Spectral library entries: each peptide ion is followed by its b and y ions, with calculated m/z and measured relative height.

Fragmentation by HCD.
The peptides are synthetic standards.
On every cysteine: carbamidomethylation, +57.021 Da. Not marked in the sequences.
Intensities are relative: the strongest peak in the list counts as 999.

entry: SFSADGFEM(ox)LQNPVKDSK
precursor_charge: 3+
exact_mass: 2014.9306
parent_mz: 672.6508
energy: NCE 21
Mz: [147.113, 234.145, 235.108, 322.140, 393.177, 458.248, 477.267, 508.204, 588.308, 652.829, 726.364, 754.874, 787.431, 812.388, 847.906, 891.422, 964.957]
y: [9, 26, 231, 42, 5, 6, 4, 20, 45, 19, 23, 97, 5, 142, 142, 999, 9]
assignment: ["y1+", "y2+", "b2+", "b3+", "b4+", "y8++", "y4+", "b5+", "y10++", "y11++", "y12++", "y13++", "y7+", "y14++", "y15++", "y16++", "y17++"]

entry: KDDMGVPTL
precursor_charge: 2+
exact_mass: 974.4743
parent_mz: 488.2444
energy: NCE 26
Mz: [132.102, 233.150, 244.129, 323.647, 330.202, 359.156, 372.173, 422.697, 429.271, 490.197, 547.218, 646.286, 743.339, 844.387]
y: [149, 95, 36, 4, 576, 25, 26, 24, 6, 37, 46, 999, 37, 192]
assignment: ["y1+", "y2+", "b2+", "b6++", "y3+", "b3+", "b7++", "b8++", "y4+", "b4+", "b5+", "b6+", "b7+", "b8+"]

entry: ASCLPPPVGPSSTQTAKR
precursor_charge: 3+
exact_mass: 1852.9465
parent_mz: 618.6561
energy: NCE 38
Mz: [159.076, 175.119, 319.107, 488.265, 516.775, 566.309, 614.836, 663.362, 704.405, 711.889, 791.437, 878.469, 975.522, 1032.543, 1131.612, 1228.664, 1325.717]
y: [79, 262, 143, 34, 155, 54, 193, 999, 34, 243, 38, 44, 99, 278, 81, 258, 65]
assignment: ["b2+", "y1+", "b3+", "y9++", "y10++", "y11++", "y12++", "y13++", "y6+", "y14++", "y7+", "y8+", "y9+", "y10+", "y11+", "y12+", "y13+"]